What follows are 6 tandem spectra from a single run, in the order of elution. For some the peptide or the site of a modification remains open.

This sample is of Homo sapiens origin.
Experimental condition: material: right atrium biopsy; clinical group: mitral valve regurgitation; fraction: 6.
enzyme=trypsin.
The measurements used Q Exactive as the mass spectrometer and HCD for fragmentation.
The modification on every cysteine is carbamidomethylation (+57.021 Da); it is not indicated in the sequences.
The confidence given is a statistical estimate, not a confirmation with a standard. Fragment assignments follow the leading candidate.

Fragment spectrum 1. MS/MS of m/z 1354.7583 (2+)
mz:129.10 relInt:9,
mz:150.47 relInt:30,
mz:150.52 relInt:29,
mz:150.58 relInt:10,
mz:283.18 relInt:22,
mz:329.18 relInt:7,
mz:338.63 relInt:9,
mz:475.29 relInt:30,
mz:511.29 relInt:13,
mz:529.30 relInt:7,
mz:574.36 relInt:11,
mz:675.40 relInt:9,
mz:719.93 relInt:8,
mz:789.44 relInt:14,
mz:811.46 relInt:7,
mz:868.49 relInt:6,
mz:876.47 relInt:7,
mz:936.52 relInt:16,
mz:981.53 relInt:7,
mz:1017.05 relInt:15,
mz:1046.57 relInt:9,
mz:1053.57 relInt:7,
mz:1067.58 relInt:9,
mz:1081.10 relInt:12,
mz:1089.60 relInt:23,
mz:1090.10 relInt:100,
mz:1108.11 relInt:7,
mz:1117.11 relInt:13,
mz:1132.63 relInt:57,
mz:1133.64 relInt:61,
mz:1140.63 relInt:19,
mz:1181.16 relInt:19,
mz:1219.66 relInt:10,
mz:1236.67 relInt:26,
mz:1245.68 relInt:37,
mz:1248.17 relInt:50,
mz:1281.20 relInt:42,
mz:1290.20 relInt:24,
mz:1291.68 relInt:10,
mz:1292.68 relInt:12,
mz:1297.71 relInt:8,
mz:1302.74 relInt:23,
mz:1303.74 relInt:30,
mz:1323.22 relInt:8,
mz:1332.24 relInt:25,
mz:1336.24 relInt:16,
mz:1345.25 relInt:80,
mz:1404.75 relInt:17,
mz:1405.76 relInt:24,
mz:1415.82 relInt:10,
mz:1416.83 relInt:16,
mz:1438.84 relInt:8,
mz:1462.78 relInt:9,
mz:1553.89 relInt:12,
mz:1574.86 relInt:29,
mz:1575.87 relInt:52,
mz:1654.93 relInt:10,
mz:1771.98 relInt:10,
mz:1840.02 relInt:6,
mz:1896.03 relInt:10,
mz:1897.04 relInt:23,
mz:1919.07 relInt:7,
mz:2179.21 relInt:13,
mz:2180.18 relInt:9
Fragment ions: 475.29 is y(4) | 574.36 is y(5) | 675.40 is y(6) | 789.44 is y(7) | 936.52 is y(8) | 1132.63 is y(10) | 1302.74 is y(12) | 1415.82 is y(13) | 1896.03 is y(18) | 1089.60 is y(21)(2+) | 529.30 is b(6) | 811.46 is b(9) | 868.49 is b(10) | 1053.57 is b(12) | 1291.68 is b(14) | 1404.75 is b(15) | 1574.86 is b(17) | 129.10 is y(1)-H2O | 329.18 is y(3)-H2O | 511.29 is b(6)-H2O | 1108.11 is b(23)-NH3(2+) | 1236.67 is b(25)-NH3(2+) | 1345.25 is precursor-NH3(2+) | 283.18 is internal PGK | 1090.10 is y(21)(2+) 13C | 1133.64 is y(10) 13C | 1292.68 is b(14) 13C | 1303.74 is y(12) 13C | 1405.76 is b(15) 13C | 1416.83 is y(13) 13C | 1575.87 is b(17) 13C | 1897.04 is y(18) 13C
ID: LVGGTTPGKGGQTHLGLPVFNTVKEAK via the M+2 peak (0.60); LVGGTTPGKGGQ[+0.9840]THLGLPVFNTVKEAK via the M+1 peak (0.15); LVGGTTPGKGGQTHLGLPVFN[+0.9840]TVKEAK via the M+1 peak (0.10)
The 1 Da shift has two readings: isotope or deamidation.

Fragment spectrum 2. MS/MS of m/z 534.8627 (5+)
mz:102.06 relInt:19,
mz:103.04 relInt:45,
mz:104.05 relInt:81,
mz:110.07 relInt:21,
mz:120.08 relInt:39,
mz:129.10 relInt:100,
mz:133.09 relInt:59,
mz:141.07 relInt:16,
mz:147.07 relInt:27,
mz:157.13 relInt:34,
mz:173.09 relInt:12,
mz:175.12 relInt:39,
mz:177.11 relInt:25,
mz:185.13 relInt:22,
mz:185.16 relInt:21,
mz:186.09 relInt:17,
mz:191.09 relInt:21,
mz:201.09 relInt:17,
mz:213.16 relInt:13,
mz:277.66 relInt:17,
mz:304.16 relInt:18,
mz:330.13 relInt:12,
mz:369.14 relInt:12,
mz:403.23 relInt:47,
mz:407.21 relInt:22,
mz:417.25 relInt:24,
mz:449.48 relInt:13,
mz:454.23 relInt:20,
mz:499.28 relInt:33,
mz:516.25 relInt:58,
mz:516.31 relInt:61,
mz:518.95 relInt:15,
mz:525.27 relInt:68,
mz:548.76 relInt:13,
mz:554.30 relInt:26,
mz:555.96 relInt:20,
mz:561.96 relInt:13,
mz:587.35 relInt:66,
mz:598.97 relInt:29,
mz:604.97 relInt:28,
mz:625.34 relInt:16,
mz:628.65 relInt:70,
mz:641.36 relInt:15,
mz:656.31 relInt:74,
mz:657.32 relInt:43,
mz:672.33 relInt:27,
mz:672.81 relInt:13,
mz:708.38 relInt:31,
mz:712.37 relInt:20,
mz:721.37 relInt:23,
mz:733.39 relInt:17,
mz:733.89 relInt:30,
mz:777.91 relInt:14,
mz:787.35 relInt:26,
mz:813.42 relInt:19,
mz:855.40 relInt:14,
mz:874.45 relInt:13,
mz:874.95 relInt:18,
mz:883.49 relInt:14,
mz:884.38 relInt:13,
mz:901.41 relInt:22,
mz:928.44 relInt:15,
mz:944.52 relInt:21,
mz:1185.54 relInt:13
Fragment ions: 175.12 is y(1) | 304.16 is y(2) | 417.25 is y(3) | 554.30 is y(4) | 277.66 is y(4)(2+) | 625.34 is y(5) | 712.37 is y(6) | 813.42 is y(7) | 407.21 is y(7)(2+) | 928.44 is y(8) | 1185.54 is y(10) | 657.32 is y(11)(2+) | 721.37 is y(12)(2+) | 777.91 is y(13)(2+) | 518.95 is y(13)(3+) | 561.96 is y(14)(3+) | 604.97 is y(15)(3+) | 628.65 is y(16)(3+) | 672.33 is y(17)(3+) | 185.13 is b(2) | 454.23 is b(5) | 525.27 is b(6) | 656.31 is b(7) | 787.35 is b(8) | 157.13 is a(2) | 173.09 is internal AE-CO | 201.09 is internal AE | 330.13 is internal AEE | 102.06 is immonium E | 104.05 is immonium M | 110.07 is immonium H
ID: AITD[-18.0106]AAMMAEELKKEQDTSAHLER (0.60); AIT[-18.0106]DAAMMAEELKKEQDTSAHLER (0.30)
These differ only in where the modification sits.

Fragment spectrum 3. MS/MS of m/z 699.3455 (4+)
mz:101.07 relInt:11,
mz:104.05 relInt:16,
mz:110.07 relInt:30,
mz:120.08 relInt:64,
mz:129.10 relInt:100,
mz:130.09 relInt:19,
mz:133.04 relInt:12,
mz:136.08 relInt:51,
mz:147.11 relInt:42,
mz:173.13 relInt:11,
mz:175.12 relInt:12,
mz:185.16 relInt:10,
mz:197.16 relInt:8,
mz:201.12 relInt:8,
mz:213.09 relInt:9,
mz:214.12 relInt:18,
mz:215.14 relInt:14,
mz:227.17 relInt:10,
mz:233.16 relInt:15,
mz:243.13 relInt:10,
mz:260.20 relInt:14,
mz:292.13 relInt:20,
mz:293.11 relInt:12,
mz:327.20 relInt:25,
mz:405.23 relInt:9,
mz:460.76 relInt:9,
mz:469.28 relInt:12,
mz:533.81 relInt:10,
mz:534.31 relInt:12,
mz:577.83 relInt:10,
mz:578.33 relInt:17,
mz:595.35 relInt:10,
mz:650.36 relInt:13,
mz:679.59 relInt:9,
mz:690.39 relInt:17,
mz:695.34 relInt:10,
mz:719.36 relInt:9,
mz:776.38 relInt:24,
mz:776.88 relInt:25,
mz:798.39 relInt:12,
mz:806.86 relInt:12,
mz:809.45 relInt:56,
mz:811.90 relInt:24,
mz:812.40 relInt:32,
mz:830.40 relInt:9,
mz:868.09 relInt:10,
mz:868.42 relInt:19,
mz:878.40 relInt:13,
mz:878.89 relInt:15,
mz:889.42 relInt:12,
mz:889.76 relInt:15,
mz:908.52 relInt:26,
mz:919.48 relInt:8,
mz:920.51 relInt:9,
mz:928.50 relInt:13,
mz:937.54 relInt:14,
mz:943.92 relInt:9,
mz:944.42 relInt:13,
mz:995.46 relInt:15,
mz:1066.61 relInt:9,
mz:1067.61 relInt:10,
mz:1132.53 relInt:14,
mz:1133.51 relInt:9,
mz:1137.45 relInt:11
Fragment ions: 147.11 is y(1) | 798.39 is y(13)(2+) | 878.40 is y(14)(2+) | 943.92 is y(15)(2+) | 595.35 is b(5) | 809.45 is b(7) | 405.23 is b(7)(2+) | 908.52 is b(8) | 129.10 is y(1)-H2O | 130.09 is y(1)-NH3 | 578.33 is b(5)-NH3 | 185.16 is a(2) | 104.05 is immonium M | 110.07 is immonium H | 120.08 is immonium F | 133.04 is immonium C(cam) | 944.42 is y(15)(2+) 13C
ID: LVRPEVDVMCTAFH[+15.9949]DNEETFLKK (0.20); LVRPEVDVM[+15.9949]CTAFHDNEETFLKK (0.10); something else (0.70)
These differ only in where the modification sits.

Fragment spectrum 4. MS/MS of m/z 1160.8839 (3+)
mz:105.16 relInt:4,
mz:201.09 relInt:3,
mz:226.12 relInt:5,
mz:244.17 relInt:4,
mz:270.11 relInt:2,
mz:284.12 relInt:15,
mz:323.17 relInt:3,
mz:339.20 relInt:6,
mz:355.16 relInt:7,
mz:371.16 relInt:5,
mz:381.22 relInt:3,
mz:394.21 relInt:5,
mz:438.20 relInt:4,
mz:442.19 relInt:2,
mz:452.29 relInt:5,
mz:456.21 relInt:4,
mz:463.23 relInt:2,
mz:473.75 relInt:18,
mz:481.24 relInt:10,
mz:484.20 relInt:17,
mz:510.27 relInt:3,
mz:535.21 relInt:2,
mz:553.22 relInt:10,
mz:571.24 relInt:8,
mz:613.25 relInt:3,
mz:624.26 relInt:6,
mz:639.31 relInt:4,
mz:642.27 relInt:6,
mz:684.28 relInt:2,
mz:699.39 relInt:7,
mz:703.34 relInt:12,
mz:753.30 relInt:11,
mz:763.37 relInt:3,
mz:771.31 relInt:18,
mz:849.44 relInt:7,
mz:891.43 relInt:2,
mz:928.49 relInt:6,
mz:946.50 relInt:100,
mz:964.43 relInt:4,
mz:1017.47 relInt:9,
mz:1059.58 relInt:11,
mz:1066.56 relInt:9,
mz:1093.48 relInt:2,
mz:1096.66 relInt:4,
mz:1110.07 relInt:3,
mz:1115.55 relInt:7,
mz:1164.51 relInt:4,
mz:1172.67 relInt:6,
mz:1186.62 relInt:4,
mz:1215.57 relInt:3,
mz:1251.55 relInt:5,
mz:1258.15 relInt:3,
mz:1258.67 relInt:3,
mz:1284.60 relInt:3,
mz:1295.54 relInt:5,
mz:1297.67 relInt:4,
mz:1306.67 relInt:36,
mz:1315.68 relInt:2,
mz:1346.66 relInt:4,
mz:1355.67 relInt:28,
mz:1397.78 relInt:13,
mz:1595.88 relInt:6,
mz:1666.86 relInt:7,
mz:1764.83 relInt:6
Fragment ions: 244.17 is y(2) | 381.22 is y(3) | 510.27 is y(4) | 639.31 is y(5) | 849.44 is y(7) | 946.50 is y(8) | 473.75 is y(8)(2+) | 1059.58 is y(9) | 1172.67 is y(10) | 1397.78 is y(12) | 699.39 is y(12)(2+) | 1595.88 is y(14) | 1115.55 is y(21)(2+) | 1355.67 is y(26)(2+) | 201.09 is b(2) | 456.21 is b(5) | 571.24 is b(6) | 642.27 is b(7) | 771.31 is b(8) | 1093.48 is b(11) | 1164.51 is b(12) | 1251.55 is b(13) | 928.49 is y(8)-H2O | 1066.56 is y(21)-H3PO4(2+) | 1110.07 is y(22)-H3PO4(2+) | 1258.15 is y(25)-H3PO4(2+) | 1306.67 is y(26)-H3PO4(2+) | 1346.66 is y(26)-H2O(2+) | 270.11 is b(3)-H2O | 438.20 is b(5)-H2O | 553.22 is b(6)-H2O | 624.26 is b(7)-H2O | 753.30 is b(8)-H2O | 226.12 is internal PQ | 284.12 is internal PAD | 323.17 is internal PPQ | 339.20 is internal PQL | 355.16 is internal PADA | 371.16 is internal SPAD | 394.21 is internal PPQA | 452.29 is internal PQLL | 481.24 is internal PPQAS | 484.20 is internal PADAE | 703.34 is internal PPIEEH
ID: EASPADAEPPQASPGQGAGS[+79.9663]PTPQLLPPIEEHPK (0.90)
Formula: C148H231N40O55P
Theoretical neutral mass: 3479.6246 Da
Precursor error: +1.5 ppm
Matched intensity: 85%

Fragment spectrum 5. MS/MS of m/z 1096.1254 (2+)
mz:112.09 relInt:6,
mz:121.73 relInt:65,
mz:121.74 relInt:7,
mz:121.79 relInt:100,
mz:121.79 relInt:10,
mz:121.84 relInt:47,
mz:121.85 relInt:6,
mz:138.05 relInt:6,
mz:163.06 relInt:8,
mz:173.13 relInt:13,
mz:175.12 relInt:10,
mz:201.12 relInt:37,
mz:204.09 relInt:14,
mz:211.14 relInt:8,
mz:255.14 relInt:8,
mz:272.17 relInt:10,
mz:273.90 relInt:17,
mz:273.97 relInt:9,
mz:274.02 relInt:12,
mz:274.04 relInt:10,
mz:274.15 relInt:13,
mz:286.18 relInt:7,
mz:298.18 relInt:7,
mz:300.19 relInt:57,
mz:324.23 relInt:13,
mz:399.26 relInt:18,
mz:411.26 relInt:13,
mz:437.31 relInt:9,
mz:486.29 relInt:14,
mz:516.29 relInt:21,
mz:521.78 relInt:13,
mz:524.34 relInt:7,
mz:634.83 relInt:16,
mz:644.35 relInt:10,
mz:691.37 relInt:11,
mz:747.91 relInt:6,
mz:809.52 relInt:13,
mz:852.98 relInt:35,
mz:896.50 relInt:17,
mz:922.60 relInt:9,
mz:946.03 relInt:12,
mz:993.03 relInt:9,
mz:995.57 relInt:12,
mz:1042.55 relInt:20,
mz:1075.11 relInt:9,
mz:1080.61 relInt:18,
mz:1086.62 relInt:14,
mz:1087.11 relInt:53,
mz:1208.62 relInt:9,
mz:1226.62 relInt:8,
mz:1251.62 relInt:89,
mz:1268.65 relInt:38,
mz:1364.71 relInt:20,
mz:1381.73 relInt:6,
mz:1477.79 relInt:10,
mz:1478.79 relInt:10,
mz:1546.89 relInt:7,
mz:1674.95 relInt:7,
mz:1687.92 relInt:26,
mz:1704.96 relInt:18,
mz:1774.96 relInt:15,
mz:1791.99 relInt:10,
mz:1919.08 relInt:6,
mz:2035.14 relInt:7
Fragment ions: 175.12 is y(1) | 272.17 is y(2) | 516.29 is y(4) | 644.35 is y(5) | 1042.55 is y(8) | 1268.65 is y(10) | 634.83 is y(10)(2+) | 1381.73 is y(11) | 691.37 is y(11)(2+) | 747.91 is y(12)(2+) | 1704.96 is y(14) | 852.98 is y(14)(2+) | 1791.99 is y(15) | 896.50 is y(15)(2+) | 946.03 is y(16)(2+) | 995.57 is y(17)(2+) | 201.12 is b(2) | 300.19 is b(3) | 399.26 is b(4) | 486.29 is b(5) | 809.52 is b(8) | 922.60 is b(9) | 1546.89 is b(14) | 1674.95 is b(15) | 1919.08 is b(17) | 255.14 is y(2)-NH3 | 1251.62 is y(10)-NH3 | 1364.71 is y(11)-NH3 | 1477.79 is y(12)-NH3 | 1687.92 is y(14)-NH3 | 1774.96 is y(15)-NH3 | 173.13 is a(2) | 1086.62 is precursor-H2O(2+) | 1087.11 is precursor-NH3(2+) | 211.14 is internal PI | 286.18 is internal VVS | 298.18 is internal SPI | 324.23 is internal PIL | 411.26 is internal SPIL | 437.31 is internal PILI | 112.09 is immonium R-NH3 | 1478.79 is y(12)-NH3 13C
ID: SIVVSPILIPENQRQPFPR via the M+1 peak (0.99)
Formula: C100H164N28O27
Theoretical neutral mass: 2189.2321 Da
Matched intensity: 65%

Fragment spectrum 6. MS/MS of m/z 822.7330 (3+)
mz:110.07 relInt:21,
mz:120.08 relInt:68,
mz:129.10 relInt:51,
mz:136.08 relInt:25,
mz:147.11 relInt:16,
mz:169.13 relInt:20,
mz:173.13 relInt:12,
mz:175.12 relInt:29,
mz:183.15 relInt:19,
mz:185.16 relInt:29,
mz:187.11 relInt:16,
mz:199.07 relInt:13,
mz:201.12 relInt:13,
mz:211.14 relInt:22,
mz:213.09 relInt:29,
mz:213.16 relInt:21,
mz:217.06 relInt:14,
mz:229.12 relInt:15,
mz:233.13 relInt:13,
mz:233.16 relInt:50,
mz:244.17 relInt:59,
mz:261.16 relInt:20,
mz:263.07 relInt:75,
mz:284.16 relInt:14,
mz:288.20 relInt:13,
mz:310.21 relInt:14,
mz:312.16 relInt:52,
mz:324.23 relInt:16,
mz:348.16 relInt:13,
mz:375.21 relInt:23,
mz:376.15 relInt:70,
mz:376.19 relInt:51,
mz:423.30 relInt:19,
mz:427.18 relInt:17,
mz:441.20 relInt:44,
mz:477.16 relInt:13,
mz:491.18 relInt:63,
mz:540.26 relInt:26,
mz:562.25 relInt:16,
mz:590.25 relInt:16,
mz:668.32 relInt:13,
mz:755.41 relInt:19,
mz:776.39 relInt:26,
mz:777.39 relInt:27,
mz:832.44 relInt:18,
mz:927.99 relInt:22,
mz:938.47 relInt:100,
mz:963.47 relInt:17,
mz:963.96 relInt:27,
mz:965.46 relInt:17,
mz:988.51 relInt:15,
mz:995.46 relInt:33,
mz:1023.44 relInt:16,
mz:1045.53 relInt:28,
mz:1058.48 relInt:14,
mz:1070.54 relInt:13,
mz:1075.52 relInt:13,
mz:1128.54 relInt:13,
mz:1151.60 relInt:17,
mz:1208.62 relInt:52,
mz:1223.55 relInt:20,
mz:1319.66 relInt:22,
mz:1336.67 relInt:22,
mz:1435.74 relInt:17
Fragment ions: 147.11 is y(1) | 244.17 is y(2) | 375.21 is y(3) | 1151.60 is y(9) | 1208.62 is y(10) | 1435.74 is y(12) | 832.44 is y(14)(2+) | 938.47 is y(16)(2+) | 1045.53 is y(18)(2+) | 263.07 is b(2) | 376.15 is b(3) | 491.18 is b(4) | 590.25 is b(5) | 129.10 is y(1)-H2O | 1319.66 is y(11)-NH3 | 199.07 is b(2)-CH4SO | 312.16 is b(3)-CH4SO | 427.18 is b(4)-CH4SO | 348.16 is a(3) | 562.25 is a(5) | 441.20 is internal PDVE | 540.26 is internal PDVEV | 668.32 is internal PDVEVQ | 110.07 is immonium H
ID: M[+15.9949]DIDVPDVEVQGPDWHLKMPK via the M+1 peak (0.99)
Formula: C109H169N27O34S2
Theoretical neutral mass: 2464.1767 Da
Matched intensity: 49%